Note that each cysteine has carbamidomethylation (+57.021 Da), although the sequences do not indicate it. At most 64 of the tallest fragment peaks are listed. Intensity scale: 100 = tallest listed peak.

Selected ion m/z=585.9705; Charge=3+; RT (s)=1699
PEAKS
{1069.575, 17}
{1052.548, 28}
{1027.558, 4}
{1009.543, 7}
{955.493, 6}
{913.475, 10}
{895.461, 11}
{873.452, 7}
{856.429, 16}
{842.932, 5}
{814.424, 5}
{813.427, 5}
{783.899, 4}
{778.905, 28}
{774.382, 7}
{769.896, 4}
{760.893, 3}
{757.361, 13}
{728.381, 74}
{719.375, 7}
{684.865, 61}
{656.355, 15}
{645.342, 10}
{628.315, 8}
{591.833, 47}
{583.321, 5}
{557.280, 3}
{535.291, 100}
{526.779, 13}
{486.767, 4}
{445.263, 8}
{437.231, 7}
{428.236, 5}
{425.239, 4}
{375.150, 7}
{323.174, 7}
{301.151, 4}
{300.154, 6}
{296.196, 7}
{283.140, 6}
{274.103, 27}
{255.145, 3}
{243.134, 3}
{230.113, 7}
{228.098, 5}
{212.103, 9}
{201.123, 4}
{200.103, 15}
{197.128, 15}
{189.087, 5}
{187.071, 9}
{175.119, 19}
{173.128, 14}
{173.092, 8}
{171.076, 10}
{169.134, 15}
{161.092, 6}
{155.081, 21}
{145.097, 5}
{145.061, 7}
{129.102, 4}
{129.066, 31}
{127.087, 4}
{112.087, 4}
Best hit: AGATSGELPVVEAENRR
Certainty: very strong
PTMs: none
Calculated monoisotopic mass: 1754.8911 Da
Backbone bonds with an ion: 14 of 16
Observed mass: 1754.890 Da
Peak assignments:
immonium R-NH3	112.087
b2+	129.066
internal SG	145.061
internal AT-CO	145.097
internal AT-H2O	155.081
internal TS-CO	161.092
internal PV-CO	169.134
internal TS-H2O	171.076
internal AT	173.092
y1+	175.119
internal GE	187.071
internal TS	189.087
internal PV	197.128
b3+	200.103
internal GAT-H2O	212.103
internal GAT	230.113
internal EL	243.134
internal SGE	274.103
b4-H2O+	283.140
internal PVV	296.196
internal GEL	300.154
b4+	301.151
y5++	323.174
internal TSGE	375.150
internal PVVE	425.239
y3-NH3+	428.236
y7++	437.231
y3+	445.263
y8++	486.767
y9-NH3++	526.779
y9++	535.291
y4-NH3+	557.280
y10-NH3++	583.321
y10++	591.833
y5-NH3+	628.315
y5+	645.342
y11++	656.355
y12++	684.865
y13-H2O++	719.375
y13++	728.381
y6-NH3+	757.361
y14-H2O++	769.896
y6+	774.382
y14++	778.905
y15++	814.424
y16++	842.932
y7-NH3+	856.429
y7+	873.452
y8-NH3+	955.493
y9-NH3+	1052.548
y9+	1069.575

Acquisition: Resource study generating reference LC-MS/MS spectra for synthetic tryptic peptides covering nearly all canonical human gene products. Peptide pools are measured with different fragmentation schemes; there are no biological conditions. Sample details: run type: standard. MS/MS fragmentation: HCD. Material: synthetic peptides.